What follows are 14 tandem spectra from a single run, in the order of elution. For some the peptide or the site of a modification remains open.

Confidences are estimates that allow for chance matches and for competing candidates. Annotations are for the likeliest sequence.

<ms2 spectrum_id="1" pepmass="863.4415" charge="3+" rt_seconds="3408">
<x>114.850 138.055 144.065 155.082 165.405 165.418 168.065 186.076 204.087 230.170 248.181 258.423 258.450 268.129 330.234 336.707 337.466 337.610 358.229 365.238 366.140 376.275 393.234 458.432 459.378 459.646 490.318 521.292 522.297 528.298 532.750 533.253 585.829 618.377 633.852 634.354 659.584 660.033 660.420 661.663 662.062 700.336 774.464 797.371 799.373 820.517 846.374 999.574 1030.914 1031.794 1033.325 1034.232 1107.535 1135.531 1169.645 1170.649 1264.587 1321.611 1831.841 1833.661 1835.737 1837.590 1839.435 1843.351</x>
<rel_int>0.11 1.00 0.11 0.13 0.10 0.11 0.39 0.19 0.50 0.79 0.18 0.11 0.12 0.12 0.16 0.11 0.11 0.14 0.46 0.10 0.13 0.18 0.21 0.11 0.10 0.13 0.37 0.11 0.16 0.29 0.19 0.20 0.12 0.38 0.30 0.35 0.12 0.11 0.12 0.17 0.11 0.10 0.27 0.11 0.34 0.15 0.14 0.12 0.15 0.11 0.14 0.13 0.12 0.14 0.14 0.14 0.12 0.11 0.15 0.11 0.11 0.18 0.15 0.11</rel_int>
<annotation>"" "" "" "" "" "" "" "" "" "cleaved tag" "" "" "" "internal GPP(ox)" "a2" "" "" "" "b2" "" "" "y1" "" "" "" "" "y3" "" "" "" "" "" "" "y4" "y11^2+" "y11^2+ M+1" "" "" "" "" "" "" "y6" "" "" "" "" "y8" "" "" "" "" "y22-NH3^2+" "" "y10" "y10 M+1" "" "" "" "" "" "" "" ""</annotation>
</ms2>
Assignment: (tmt)-GAPGPDGNNGAQGPP(ox)GPQGVQGGK(tmt) (20%); alternatively (tmt)-GAP(ox)GPDGNNGAQGPPGPQGVQGGK(tmt) (15%)
The peaks do not settle the modification site.
Measured neutral mass: 2587.303 Da

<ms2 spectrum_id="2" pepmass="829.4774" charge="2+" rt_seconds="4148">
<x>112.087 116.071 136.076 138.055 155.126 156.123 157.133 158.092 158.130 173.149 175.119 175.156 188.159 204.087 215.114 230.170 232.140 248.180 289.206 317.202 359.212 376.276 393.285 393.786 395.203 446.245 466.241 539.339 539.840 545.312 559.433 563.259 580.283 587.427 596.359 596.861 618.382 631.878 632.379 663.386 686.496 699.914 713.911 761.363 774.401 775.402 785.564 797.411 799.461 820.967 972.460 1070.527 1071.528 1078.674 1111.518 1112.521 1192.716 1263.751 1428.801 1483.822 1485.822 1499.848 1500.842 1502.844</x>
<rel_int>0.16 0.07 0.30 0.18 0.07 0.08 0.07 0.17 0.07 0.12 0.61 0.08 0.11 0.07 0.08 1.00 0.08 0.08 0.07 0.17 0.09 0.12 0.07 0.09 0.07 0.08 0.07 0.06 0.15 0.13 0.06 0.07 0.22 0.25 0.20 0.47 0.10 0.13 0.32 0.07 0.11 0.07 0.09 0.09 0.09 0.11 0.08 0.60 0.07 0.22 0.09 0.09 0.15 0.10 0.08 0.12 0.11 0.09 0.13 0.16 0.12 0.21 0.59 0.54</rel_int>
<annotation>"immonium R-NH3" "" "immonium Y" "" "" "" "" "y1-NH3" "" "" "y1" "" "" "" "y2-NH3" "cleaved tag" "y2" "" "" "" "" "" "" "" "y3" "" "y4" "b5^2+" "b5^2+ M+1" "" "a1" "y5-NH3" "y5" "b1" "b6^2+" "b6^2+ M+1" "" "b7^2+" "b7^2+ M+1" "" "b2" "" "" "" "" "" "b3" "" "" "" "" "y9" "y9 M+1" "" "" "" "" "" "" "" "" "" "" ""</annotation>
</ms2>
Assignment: (tmt)-K(tmt)VVYENAYGR with an M+1 precursor (99%)
Modified residues: a TMT 6/10/11-plex tag on the N-terminus and a TMT 6/10/11-plex tag on K1 | Measured neutral mass: 1656.940 Da (M+1 peak) | Order not shown by the fragments: Y4-E5

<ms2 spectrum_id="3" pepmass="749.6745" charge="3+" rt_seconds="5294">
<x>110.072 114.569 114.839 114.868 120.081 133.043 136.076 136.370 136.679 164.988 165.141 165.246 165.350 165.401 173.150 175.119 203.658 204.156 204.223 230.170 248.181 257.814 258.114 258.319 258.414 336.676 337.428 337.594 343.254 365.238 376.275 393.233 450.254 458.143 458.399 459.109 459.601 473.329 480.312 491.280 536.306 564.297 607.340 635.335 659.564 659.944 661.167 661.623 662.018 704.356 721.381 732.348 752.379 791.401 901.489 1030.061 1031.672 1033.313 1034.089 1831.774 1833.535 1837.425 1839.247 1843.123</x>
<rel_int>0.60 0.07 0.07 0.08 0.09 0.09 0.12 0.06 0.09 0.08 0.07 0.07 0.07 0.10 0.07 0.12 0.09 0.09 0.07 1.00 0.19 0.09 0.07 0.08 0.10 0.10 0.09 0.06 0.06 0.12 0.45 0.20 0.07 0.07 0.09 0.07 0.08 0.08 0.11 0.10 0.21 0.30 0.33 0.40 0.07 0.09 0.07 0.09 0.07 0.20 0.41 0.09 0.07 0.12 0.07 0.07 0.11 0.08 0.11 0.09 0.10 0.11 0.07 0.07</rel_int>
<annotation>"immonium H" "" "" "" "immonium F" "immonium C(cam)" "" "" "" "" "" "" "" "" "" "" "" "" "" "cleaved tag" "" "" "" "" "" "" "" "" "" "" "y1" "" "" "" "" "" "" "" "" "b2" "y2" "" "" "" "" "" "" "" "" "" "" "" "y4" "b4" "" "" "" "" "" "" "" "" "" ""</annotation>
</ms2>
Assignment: (tmt)-FNWNHC(cam)GTM(ox)TSEC(cam)K(tmt) with an M+1 precursor (50%)
Measured neutral mass: 2246.002 Da (M+1 peak)

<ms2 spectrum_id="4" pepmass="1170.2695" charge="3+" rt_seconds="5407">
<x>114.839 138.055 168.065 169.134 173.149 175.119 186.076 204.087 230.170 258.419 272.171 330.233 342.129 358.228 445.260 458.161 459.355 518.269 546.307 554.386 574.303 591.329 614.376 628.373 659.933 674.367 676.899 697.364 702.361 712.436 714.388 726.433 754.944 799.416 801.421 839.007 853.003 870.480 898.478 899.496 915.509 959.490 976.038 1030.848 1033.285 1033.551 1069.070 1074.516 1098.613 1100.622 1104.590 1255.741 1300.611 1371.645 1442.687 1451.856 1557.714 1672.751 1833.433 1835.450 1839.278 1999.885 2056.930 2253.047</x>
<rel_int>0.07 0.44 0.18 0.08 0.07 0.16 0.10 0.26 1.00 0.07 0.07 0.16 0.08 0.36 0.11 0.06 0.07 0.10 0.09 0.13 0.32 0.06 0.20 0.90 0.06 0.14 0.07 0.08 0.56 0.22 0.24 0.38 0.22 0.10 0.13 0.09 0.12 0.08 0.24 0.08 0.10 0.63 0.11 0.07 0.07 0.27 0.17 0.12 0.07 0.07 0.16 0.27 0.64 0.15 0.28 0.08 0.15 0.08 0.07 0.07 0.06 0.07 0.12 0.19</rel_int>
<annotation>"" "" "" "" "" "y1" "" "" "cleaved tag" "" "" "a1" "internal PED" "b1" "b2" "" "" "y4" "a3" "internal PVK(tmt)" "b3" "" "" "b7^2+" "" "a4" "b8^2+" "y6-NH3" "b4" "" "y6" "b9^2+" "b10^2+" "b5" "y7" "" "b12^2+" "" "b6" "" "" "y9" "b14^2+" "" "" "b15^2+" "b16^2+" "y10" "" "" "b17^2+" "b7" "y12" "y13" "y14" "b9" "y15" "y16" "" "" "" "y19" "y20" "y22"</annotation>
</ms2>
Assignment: (tmt)-QSEQPVK(tmt)PVGPVMDDAAPEDSASPVSQQR with an M+1 precursor (99%)
Modified residues: a TMT 6/10/11-plex tag on the N-terminus and a TMT 6/10/11-plex tag on K7 | Measured neutral mass: 3507.787 Da (M+1 peak) | Order not shown by the fragments: P11-V12, P18-E19, S21-A22, P24-V25, S26-Q28

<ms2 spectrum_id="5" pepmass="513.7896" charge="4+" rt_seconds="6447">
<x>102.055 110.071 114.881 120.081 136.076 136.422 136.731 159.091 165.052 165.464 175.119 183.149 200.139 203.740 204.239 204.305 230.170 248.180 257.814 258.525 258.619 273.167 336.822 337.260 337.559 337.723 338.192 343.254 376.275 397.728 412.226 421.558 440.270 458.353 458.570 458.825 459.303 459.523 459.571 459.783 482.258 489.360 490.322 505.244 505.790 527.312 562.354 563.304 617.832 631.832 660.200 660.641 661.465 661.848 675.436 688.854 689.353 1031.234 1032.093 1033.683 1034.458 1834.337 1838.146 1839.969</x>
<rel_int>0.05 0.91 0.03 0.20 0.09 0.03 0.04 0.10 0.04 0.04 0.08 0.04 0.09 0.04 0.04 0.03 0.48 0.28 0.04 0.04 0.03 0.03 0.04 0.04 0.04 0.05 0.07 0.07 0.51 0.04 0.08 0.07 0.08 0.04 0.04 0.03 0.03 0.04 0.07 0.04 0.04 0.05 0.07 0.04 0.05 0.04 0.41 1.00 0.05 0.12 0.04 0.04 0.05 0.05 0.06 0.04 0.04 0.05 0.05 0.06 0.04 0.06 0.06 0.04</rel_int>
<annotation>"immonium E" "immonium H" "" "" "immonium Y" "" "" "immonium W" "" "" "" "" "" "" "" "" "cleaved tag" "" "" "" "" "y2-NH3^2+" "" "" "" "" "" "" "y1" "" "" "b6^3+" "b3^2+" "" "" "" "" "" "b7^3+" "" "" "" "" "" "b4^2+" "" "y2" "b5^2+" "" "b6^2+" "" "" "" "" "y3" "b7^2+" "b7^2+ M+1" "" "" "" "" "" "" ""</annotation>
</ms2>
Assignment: (tmt)-K(tmt)YEMDHNIWK(tmt) with an M+1 precursor (99%)
Modified residues: a TMT 6/10/11-plex tag on the N-terminus, a TMT 6/10/11-plex tag on K1 and a TMT 6/10/11-plex tag on K10 | Measured neutral mass: 2051.129 Da (M+1 peak) | Order not shown by the fragments: K1-E3

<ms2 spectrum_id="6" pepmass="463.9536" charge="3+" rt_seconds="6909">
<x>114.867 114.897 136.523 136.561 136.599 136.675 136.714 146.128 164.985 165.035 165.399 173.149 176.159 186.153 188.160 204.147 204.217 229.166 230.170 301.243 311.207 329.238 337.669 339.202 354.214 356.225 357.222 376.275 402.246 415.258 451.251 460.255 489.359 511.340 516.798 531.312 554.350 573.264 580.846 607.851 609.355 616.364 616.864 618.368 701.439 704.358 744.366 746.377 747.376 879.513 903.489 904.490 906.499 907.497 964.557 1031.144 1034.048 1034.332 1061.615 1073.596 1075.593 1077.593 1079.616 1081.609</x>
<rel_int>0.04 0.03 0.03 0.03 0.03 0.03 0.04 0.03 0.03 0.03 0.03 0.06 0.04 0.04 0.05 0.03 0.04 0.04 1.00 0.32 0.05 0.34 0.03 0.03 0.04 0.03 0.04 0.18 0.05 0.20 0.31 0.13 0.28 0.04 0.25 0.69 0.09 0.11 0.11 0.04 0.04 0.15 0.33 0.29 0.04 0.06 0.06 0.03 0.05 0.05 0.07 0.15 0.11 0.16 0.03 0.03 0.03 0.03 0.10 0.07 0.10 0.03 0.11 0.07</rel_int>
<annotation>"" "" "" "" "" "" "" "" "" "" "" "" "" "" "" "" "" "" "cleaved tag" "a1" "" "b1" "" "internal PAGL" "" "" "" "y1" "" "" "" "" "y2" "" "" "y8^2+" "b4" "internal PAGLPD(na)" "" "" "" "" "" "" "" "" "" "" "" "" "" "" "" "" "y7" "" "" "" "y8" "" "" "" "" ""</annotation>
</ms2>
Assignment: (tmt)-VPAGLPDLK(tmt) and a sodium ion in place of a proton (+21.982 Da), position not fixed by the fragments (90%)
Measured neutral mass: 1388.839 Da

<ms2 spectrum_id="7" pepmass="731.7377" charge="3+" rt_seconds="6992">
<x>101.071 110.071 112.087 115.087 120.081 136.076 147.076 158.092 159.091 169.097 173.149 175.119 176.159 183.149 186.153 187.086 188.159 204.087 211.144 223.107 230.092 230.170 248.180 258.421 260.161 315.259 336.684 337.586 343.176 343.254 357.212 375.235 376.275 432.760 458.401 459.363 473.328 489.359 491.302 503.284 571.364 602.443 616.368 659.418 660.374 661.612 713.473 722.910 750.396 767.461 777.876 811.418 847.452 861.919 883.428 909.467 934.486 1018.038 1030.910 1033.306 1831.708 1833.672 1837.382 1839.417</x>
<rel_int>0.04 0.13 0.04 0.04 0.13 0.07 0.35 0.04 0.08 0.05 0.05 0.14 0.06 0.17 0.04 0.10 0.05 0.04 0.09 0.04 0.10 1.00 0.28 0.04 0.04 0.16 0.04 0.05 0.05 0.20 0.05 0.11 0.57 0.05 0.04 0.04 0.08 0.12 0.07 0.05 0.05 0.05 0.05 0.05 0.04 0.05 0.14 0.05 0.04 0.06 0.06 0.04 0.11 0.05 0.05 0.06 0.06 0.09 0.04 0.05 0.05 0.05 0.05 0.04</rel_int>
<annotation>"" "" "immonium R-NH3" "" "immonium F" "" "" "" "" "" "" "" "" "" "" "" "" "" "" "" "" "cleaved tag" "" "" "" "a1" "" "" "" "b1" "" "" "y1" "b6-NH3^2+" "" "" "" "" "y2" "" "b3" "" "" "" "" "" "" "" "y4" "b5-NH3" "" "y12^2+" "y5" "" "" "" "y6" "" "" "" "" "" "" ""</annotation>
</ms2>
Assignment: (tmt)-IVEGRPMFVSPC(cam)VDK(tmt) with an M+1 precursor (99%)
Modified residues: a TMT 6/10/11-plex tag on the N-terminus, carbamidomethylation on C12 and a TMT 6/10/11-plex tag on K15 | Measured neutral mass: 2192.191 Da (M+1 peak) | Order not shown by the fragments: V2-E3, G4-V9, C12-V13

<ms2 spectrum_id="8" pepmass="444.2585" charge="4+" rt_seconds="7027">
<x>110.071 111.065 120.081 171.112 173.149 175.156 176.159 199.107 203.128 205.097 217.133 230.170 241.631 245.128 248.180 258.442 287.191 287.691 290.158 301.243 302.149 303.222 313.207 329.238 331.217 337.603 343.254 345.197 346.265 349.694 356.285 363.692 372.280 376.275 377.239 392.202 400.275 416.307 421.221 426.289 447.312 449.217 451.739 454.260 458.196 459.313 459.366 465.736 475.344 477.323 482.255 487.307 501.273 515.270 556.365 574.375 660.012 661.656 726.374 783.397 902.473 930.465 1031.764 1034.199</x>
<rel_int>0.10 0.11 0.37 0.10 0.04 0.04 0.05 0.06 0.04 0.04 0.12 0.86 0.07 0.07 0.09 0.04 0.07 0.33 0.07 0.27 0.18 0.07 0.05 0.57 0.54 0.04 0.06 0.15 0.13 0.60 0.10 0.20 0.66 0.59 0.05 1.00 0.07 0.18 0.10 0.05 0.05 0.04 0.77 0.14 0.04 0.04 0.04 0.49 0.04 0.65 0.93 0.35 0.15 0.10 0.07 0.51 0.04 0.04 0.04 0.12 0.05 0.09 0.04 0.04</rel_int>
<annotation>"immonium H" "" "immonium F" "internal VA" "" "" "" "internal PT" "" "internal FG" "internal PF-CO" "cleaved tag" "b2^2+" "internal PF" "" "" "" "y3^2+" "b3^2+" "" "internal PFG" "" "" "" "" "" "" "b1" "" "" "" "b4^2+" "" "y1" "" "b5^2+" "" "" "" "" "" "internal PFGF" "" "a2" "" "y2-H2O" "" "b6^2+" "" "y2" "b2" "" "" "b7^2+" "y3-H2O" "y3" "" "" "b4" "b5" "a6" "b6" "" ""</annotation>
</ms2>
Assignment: (tmt)-DHPFGFVAVPTK(tmt) with an M+1 precursor (99%)
Modified residues: a TMT 6/10/11-plex tag on the N-terminus and a TMT 6/10/11-plex tag on K12 | Measured neutral mass: 1773.005 Da (M+1 peak) | Order not shown by the fragments: A8-V9

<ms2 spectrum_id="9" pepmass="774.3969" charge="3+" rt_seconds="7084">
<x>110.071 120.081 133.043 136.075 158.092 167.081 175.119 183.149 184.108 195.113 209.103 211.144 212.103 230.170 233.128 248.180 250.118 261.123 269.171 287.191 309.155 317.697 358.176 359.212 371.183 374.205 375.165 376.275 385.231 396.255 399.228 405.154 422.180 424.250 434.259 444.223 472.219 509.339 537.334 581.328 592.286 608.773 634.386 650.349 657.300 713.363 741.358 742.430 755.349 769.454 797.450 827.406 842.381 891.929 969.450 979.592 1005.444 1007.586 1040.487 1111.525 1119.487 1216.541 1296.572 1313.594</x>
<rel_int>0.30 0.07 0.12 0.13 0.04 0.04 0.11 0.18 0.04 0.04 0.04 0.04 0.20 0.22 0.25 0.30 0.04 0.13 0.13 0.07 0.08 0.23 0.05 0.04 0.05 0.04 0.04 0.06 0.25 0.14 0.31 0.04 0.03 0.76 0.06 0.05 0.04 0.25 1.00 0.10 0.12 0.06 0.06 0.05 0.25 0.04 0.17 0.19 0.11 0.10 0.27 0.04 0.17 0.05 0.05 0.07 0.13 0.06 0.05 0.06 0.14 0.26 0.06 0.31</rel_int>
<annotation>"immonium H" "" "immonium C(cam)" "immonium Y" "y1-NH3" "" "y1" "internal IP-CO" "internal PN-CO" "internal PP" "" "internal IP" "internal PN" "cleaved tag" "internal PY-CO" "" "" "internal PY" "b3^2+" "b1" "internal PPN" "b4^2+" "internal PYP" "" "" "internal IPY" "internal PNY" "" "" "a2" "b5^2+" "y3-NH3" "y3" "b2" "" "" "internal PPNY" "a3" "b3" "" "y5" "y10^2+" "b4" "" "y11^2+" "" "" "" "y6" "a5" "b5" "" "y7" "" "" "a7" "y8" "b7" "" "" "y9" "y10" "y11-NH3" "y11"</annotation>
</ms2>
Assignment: (tmt)-GHIPYPLPPNYSYGLC(cam)SR with an M+1 precursor (99%)
Modified residues: a TMT 6/10/11-plex tag on the N-terminus and carbamidomethylation on C16 | Measured neutral mass: 2320.169 Da (M+1 peak) | Order not shown by the fragments: P6-L7, G14-L15, C16-S17

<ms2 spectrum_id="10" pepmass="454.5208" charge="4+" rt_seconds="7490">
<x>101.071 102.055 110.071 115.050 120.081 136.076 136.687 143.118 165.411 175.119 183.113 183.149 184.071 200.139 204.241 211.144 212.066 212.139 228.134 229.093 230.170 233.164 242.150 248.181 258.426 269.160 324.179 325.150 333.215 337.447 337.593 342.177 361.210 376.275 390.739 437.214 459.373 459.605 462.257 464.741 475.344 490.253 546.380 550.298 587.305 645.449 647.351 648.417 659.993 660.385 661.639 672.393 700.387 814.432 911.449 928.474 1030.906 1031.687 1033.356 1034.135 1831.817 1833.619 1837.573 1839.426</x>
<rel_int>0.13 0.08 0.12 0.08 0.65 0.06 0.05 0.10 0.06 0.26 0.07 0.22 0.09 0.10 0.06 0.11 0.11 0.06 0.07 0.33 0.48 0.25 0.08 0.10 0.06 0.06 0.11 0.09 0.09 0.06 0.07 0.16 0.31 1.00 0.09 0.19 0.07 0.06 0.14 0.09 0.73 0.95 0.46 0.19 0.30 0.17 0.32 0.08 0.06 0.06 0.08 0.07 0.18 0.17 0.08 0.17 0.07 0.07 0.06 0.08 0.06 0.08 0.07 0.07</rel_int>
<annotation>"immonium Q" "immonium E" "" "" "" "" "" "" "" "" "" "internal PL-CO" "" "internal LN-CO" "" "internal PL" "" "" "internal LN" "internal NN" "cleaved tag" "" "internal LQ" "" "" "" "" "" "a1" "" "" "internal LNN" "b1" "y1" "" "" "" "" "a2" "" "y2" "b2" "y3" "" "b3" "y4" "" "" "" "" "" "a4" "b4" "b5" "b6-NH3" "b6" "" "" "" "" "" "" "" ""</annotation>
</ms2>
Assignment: (tmt)-MEPLNNLQVAVK(tmt) with an M+1 precursor (99%)
Modified residues: a TMT 6/10/11-plex tag on the N-terminus and a TMT 6/10/11-plex tag on K12 | Measured neutral mass: 1814.054 Da (M+1 peak) | Order not shown by the fragments: L7-Q8

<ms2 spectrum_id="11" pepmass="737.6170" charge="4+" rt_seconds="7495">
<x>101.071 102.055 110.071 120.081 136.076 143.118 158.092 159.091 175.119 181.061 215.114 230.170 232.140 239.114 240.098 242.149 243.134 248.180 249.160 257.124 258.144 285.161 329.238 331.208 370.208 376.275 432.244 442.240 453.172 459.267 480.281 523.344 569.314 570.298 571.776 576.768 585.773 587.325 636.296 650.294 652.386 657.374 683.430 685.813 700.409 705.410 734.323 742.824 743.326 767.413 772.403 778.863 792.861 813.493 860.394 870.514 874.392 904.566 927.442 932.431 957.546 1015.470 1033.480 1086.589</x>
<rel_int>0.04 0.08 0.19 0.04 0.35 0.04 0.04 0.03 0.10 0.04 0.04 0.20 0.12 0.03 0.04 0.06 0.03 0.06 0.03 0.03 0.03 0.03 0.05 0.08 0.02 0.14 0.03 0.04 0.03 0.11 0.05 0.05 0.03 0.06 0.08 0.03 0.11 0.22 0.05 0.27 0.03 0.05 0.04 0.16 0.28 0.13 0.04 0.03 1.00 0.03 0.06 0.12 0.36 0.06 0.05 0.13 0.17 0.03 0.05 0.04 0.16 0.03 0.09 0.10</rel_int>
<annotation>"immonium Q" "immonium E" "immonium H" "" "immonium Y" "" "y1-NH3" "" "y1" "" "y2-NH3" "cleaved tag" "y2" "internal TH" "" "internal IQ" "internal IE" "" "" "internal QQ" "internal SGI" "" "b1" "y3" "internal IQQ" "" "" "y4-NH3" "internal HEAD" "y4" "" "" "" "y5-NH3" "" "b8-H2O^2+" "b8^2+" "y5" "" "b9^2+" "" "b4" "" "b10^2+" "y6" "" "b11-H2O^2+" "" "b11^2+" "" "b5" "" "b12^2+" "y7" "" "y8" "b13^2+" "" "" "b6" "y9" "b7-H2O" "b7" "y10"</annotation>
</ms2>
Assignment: (tmt)-VVNDDC(cam)THEADVYIESGIIQQVGR with an M+1 precursor (99%)
Modified residues: a TMT 6/10/11-plex tag on the N-terminus and carbamidomethylation on C6 | Measured neutral mass: 2946.439 Da (M+1 peak) | Order not shown by the fragments: V2-D4

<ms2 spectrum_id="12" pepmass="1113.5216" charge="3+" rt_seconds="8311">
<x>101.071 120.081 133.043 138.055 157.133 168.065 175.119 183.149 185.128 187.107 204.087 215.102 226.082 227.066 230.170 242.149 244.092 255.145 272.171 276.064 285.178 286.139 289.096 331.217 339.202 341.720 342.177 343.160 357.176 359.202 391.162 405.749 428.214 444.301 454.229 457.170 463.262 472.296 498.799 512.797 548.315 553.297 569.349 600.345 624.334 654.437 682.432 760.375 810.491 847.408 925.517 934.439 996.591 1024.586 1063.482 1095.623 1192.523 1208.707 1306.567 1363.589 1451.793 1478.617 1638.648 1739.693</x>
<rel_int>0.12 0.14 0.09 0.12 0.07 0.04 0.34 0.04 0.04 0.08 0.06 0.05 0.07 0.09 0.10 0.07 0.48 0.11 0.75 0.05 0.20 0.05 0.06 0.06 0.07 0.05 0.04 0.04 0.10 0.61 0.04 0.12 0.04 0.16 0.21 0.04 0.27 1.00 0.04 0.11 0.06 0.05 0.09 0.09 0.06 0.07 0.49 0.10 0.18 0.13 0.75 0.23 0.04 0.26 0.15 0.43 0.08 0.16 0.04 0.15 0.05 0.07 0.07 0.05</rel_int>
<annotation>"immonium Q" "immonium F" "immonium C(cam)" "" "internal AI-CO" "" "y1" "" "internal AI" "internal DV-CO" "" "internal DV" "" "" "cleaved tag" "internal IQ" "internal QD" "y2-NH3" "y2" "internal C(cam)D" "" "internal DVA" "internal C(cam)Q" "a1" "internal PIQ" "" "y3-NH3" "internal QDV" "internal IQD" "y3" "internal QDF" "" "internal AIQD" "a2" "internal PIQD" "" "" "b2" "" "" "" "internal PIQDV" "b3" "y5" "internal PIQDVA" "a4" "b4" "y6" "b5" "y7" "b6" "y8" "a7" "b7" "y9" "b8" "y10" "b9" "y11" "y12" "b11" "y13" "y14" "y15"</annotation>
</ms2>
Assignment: (tmt)-EIPIQDVAIQDFTC(cam)DGNEESSC(cam)QLSPR with an M+1 precursor (98%)
Modified residues: a TMT 6/10/11-plex tag on the N-terminus, carbamidomethylation on C14 and carbamidomethylation on C22 | Measured neutral mass: 3337.543 Da (M+1 peak) | Order not shown by the fragments: E1-I2, Q10-D11, Q23-L24

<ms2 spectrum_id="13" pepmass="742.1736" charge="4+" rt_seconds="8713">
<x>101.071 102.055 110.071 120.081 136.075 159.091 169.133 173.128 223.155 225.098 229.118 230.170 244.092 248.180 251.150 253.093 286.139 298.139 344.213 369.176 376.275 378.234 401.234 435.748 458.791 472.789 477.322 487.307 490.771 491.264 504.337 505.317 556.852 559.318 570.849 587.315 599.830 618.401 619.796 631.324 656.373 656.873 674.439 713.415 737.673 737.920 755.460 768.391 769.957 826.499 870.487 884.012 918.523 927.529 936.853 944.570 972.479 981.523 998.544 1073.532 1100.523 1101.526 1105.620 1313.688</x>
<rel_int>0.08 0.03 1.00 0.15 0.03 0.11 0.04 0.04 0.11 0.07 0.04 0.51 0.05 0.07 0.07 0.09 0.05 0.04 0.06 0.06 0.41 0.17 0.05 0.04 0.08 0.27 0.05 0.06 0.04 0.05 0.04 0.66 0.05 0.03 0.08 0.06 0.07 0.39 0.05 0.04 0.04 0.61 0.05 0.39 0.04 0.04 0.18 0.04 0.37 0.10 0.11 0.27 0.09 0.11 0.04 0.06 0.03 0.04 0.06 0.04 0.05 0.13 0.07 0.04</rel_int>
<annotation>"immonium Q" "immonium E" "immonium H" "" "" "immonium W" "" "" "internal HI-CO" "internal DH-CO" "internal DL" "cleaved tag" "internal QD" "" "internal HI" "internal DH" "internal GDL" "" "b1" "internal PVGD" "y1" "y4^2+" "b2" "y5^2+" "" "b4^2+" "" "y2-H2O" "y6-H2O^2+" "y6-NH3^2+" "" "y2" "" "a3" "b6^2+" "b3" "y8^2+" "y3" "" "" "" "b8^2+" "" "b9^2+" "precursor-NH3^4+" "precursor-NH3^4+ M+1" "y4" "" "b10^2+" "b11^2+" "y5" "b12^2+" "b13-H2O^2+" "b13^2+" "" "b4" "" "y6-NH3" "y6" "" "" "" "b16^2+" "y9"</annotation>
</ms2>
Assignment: (tmt)-NGWK(tmt)PVGDLLIDSLQDHIEK(tmt) with an M+1 precursor (99%)
Modified residues: a TMT 6/10/11-plex tag on the N-terminus, a TMT 6/10/11-plex tag on K4 and a TMT 6/10/11-plex tag on K20 | Measured neutral mass: 2964.665 Da (M+1 peak) | Order not shown by the fragments: P5-V6, G7-D8

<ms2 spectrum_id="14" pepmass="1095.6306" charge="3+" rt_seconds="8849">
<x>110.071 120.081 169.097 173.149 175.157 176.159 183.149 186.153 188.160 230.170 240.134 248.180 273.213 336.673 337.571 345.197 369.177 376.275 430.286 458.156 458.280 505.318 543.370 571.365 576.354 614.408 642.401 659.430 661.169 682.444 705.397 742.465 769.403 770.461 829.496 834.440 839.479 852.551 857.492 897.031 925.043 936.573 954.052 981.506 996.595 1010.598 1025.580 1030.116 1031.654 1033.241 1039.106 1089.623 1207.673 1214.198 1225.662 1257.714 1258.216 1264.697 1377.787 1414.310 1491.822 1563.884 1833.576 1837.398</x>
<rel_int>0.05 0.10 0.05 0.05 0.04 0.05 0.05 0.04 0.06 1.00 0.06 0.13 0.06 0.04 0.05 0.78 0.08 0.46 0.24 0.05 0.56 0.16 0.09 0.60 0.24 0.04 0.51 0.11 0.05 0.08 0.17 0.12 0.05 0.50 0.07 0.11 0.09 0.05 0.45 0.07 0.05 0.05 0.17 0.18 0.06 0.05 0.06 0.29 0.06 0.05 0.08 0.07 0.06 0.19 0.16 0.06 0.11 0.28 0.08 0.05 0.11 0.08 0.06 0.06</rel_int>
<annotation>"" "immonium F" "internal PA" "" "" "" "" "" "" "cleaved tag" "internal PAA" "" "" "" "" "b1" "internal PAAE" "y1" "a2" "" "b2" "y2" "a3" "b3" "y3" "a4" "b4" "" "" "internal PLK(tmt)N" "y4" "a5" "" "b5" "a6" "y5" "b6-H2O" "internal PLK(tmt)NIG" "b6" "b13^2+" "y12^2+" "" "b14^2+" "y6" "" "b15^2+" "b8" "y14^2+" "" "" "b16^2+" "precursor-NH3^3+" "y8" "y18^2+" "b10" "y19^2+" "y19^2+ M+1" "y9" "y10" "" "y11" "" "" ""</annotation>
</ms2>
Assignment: (tmt)-DILAQSPAAEPLK(tmt)NIGILFEEAEK(tmt) with an M+1 precursor (99%)
Modified residues: a TMT 6/10/11-plex tag on the N-terminus, a TMT 6/10/11-plex tag on K13 and a TMT 6/10/11-plex tag on K24 | Measured neutral mass: 3283.870 Da (M+1 peak) | Order not shown by the fragments: P7-A8, A9-E10, P11-L12

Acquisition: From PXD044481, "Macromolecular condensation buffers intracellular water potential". Origin (species): Mus musculus. Primary mouse lung fibroblasts were adapted for two weeks to different temperatures and medium osmolarities to study proteome and phosphoproteome adaptation to changes in water potential. Ten samples (five conditions in duplicate) were TMT-labelled, pooled and fractionated. Experimental condition: material: primary lung fibroblasts; tmt channels: control, hypoosmotic, hyperosmotic, low temperature, high temperature (duplicates) mixed in one run. Digested with trypsin. Instrument = Q Exactive; fragmentation = HCD.